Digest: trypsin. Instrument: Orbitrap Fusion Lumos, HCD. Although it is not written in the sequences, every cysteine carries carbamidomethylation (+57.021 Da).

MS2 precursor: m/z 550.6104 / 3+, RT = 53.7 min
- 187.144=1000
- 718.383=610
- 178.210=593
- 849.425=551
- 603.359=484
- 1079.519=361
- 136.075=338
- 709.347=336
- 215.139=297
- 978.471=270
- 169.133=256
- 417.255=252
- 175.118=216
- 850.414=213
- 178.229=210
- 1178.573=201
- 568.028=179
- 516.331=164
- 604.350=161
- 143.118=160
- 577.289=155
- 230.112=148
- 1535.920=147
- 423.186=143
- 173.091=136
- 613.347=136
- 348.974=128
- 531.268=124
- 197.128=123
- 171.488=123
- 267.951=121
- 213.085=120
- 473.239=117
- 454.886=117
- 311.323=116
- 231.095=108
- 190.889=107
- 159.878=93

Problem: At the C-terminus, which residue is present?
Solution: Residue: arginine (R).

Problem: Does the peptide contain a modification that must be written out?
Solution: Yes, the peptide has a diglycine remnant of ubiquitin on K12.

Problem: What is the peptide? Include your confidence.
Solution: TLQEVTEMDSVK(+114.04)R (99%)

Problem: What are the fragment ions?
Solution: {"175.118": "y1", "187.144": "a2", "197.128": "b2-H2O", "215.139": "b2", "417.255": "y2", "516.331": "y3", "603.359": "y4", "709.347": "y11-H2O^2", "718.383": "y5", "849.425": "y6", "978.471": "y7", "1079.519": "y8", "1178.573": "y9"}